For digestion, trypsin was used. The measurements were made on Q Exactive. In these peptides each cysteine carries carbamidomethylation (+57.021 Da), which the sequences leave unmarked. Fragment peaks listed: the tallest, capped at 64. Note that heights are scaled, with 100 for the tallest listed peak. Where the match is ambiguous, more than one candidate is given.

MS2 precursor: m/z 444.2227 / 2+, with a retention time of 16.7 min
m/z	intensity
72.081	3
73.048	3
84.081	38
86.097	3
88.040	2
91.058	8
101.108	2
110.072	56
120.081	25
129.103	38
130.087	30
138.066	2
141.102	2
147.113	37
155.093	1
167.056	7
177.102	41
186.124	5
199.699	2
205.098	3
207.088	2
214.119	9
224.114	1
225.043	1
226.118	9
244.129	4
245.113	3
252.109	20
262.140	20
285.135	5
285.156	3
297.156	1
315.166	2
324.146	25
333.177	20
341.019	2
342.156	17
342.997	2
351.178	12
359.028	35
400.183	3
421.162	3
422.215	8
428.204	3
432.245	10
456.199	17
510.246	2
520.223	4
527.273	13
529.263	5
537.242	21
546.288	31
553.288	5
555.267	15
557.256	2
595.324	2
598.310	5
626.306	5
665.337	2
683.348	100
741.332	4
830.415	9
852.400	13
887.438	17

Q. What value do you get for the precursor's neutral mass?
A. Evaluating 2 × (m/z − 1.00728) gives 886.431 Da.

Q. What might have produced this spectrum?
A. GFHNVADK
Probability correct: 99%

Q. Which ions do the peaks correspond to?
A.
683.348	y6
110.072	imm. H
177.102	a2
84.081	imm. K-NH3
129.103	y1-H2O
147.113	y1
546.288	y5
130.087	y1-NH3
120.081	imm. F
324.146	b3-H2O
262.140	y2
333.177	y3
252.109	internal HN
342.156	b3
887.438	parent
456.199	b4
555.267	b5
527.273	a5
351.178	internal HNV
432.245	y4
214.119	internal NV
830.415	y7
422.215	internal HNVA
529.263	y5-NH3
186.124	internal NV-CO
285.135	internal FH
626.306	b6
598.310	a6
244.129	y2-H2O
741.332	b7
72.081	imm. V
400.183	internal NVAD
205.098	b2
285.156	internal NVA
428.204	a4
245.113	y2-NH3
665.337	y6-H2O
101.108	imm. K
88.040	imm. D
315.166	y3-H2O
224.114	internal HN-CO